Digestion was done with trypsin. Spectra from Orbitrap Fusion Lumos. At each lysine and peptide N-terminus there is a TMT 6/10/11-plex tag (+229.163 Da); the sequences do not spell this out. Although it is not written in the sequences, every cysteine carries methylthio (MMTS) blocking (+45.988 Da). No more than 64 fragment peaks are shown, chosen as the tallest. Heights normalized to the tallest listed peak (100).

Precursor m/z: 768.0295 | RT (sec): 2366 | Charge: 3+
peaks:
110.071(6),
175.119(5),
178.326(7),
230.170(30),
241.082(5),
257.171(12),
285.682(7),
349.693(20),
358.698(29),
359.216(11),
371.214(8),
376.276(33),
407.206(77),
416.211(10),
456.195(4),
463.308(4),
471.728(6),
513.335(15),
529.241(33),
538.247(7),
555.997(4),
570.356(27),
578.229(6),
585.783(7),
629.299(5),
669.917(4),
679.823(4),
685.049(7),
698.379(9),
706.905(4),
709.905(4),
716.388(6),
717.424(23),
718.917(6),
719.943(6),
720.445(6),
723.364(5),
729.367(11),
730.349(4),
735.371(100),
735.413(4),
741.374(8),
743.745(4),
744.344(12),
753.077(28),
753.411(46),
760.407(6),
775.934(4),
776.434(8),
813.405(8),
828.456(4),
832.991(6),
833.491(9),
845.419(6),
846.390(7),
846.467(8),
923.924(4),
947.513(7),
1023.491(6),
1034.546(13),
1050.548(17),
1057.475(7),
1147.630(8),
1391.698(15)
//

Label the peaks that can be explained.
y1+ = 376.276 | y2+ = 513.335 | y2++ = 257.171 | y3+ = 570.356 | y3++ = 285.682 | y4+ = 717.424 | y4++ = 359.216 | y5+ = 846.467 | y6+ = 947.513 | y7+ = 1034.546 | y8+ = 1147.630 | y10+ = 1391.698 | b6++ = 456.195 | b8++ = 578.229 | y5-H2O+ = 828.456 | b5-H3PO4+ = 698.379 | b5-H3PO4++ = 349.693 | b6-H3PO4+ = 813.405 | b6-H3PO4++ = 407.206 | b7-H3PO4++ = 471.728 | b8-H3PO4+ = 1057.475 | b8-H3PO4++ = 529.241 | b9-H3PO4++ = 585.783 | b10-H3PO4++ = 629.299 | b11-H3PO4++ = 679.823 | b12-H3PO4++ = 744.344 | b14-H3PO4++ = 846.390 | parent-H3PO4+++ = 735.371 | imm(H) = 110.071 | cleaved tag = 230.170

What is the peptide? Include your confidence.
{"AS(ph)RGDDEDISTEFGHK": 0.99}

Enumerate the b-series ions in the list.
b6 and b8.

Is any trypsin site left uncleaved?
n = 1; after R3.

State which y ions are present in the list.
y1, y2, y3, y4, y5, y6, y7, y8 and y10.